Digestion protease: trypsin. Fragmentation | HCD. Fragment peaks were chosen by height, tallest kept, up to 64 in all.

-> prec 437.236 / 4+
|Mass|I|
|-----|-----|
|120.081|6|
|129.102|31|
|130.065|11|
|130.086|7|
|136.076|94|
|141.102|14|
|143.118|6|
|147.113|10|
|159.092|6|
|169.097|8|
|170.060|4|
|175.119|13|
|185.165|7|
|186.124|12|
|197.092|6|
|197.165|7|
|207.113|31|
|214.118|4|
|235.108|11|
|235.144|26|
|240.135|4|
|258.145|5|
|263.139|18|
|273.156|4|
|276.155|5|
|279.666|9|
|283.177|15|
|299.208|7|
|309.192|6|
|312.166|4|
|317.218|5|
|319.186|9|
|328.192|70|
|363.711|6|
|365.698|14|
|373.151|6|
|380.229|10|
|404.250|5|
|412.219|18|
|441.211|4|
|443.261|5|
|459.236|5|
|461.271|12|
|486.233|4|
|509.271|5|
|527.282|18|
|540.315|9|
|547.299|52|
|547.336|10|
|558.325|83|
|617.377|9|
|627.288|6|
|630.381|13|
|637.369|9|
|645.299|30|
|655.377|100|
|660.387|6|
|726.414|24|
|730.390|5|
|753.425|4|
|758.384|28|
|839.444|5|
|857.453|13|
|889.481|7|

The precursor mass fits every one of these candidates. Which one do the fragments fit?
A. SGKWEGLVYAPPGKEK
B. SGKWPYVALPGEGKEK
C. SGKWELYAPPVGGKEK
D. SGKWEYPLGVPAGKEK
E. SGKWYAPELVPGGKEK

A; SGKWEGLVYAPPGKEK. How many b and y ions match? 16 for A, 6 for B, 6 for C, 6 for D and 6 for E.

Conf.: 0.99
Ions assigned: 147.113 (y1) | 276.155 (y2) | 404.250 (y3) | 461.271 (y4) | 558.325 (y5) | 279.666 (y5++) | 655.377 (y6) | 328.192 (y6++) | 726.414 (y7) | 363.711 (y7++) | 889.481 (y8) | 273.156 (b3) | 459.236 (b4) | 645.299 (b6) | 758.384 (b7) | 857.453 (b8) | 129.102 (y1-H2O) | 130.086 (y1-NH3) | 258.145 (y2-H2O) | 443.261 (y4-H2O) | 540.315 (y5-H2O) | 637.369 (y6-H2O) | 319.186 (y6-H2O++) | 627.288 (b6-H2O) | 839.444 (b8-H2O) | 730.390 (a7) | 141.102 (internal-AP-CO) | 169.097 (internal-AP) | 186.124 (internal-GK) | 207.113 (internal-YA-CO) | 235.108 (internal-YA) | 235.144 (internal-VY-CO) | 263.139 (internal-VY) | 283.177 (internal-PGK) | 373.151 (internal-WEG) | 380.229 (internal-PPGK) | 412.219 (internal-PGKE) | 486.233 (internal-WEGL) | 509.271 (internal-PPGKE) | 136.076 (imm(Y)) | 159.092 (imm(W))